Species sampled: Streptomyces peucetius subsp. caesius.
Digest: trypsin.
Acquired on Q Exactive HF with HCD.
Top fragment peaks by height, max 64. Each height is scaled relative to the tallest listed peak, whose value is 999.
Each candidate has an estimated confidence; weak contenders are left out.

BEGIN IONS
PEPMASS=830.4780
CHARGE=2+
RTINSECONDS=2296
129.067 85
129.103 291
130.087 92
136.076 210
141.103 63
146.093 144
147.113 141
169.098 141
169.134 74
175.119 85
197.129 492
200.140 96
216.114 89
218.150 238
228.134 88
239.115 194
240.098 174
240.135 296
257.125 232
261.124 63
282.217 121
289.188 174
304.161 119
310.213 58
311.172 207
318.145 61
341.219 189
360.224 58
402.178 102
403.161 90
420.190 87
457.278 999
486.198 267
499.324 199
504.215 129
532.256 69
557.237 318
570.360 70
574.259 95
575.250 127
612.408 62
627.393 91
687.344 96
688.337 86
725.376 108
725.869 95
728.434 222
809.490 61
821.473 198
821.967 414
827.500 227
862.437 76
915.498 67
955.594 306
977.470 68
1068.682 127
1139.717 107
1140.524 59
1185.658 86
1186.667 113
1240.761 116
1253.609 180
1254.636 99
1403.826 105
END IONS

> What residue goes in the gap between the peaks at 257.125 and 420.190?
Here the gap is 163.065, a match for tyrosine (Y) with its residue mass of 163.063.

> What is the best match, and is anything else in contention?
1. QQYTAIKVTGIPAAAK [confident, 99%]

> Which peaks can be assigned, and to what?
457.278 y5, 821.967 p-NH3++, 955.594 y10, 240.135 PAA internal, 129.103 y1-H2O, 218.150 y2, 257.125 b2, 827.500 y9, 728.434 y8, 136.076 imm(Y), 311.172 PAAA internal, 821.473 p-H2O++, 239.115 b2-H2O, 240.098 b2-NH3, 289.188 y3, 147.113 y1, 169.098 PA internal, 504.215 b4-NH3, 575.250 b5-NH3, 1068.682 y11, 1240.761 y13, 1186.667 b11-H2O 13C, 1139.717 y12, 1403.826 y14, 402.178 b3-H2O, 687.344 b6-H2O, 200.140 y2-H2O, 574.259 b5-H2O, 130.087 y1-NH3, 403.161 b3-NH3, 420.190 b3, 688.337 b6-NH3, 1185.658 b11-H2O, 570.360 y6, 915.498 b8-NH3, 141.103 PA-CO internal, 809.490 y9-H2O, 360.224 y4

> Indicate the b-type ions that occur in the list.
b2 and b3.

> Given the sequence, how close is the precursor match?
Computed m/z 830.4751, giving +3.5 ppm error.

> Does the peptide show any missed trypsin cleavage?
1, on the C-terminal side of K7.

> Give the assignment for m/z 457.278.
m/z 457.278 represents y5, namely the last 5 residues (PAAAK), charge 1+.